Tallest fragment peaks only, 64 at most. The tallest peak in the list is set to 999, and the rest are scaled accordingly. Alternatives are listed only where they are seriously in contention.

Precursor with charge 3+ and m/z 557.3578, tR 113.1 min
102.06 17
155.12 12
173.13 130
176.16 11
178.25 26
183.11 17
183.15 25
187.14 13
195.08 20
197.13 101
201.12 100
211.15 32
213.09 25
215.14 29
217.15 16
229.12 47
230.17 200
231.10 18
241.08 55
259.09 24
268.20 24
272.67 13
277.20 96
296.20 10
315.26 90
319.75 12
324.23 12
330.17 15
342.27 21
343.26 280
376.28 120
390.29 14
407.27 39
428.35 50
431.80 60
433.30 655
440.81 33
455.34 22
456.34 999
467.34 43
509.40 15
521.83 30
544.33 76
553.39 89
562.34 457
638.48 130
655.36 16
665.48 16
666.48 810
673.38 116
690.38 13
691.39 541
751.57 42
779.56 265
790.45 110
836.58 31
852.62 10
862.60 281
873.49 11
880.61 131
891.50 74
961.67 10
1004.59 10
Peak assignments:
  456.34 b2
  666.48 b4
  433.30 y2
  691.39 y4
  562.34 y3
  862.60 b6-H2O
  343.26 b1
  779.56 b5
  230.17 tag ion
  880.61 b6
  173.13 int(TV-CO)
  638.48 a4
  376.28 y1
  673.38 y4-H2O
  790.45 y5
  197.13 int(LT-H2O)
  201.12 int(TV)
  315.26 a1
  553.39 b3
  544.33 y3-H2O
  891.50 y6
  241.08 int(EE-H2O)
  428.35 a2
  229.12 int(VE)
  751.57 a5
  211.15 int(IP)
  215.14 int(LT)
  183.15 int(IP-CO)
  259.09 int(EE)
  231.10 int(EE-CO)
  183.11 int(TV-H2O)
  102.06 Imm-E
  217.15 y2²⁺
  330.17 int(TVE)
  187.14 int(LT-CO)
  272.67 y3-H2O²⁺
  324.23 int(IPI)
  873.49 y6-H2O
  1004.59 y7
  961.67 b7-H2O
  852.62 a6
Match: (+229.16)-IIPILTVEEGK(+229.16)
How sure: confident
Competing matches: none
Chemical formula: C72[13C]8H138N14[15N]2O21
Monoisotopic mass: 1669.0432 Da
Error: +5.0 ppm
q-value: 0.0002
Protein match: DegV family protein (Dhaf_2385, B8FTI0)
Organism: Desulfitobacterium hafniense
Order not shown by the fragments: none

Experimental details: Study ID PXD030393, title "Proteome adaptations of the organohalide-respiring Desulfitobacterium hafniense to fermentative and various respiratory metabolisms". Sample origin: Desulfitobacterium hafniense DCB-2. Recorded for this sample: strain: DCB-2; material: cells; extract: OFF-Gel peptide fraction; fraction: 02. The sample was digested using trypsin. MS2 spectra: HCD, acquired on Orbitrap Fusion Lumos.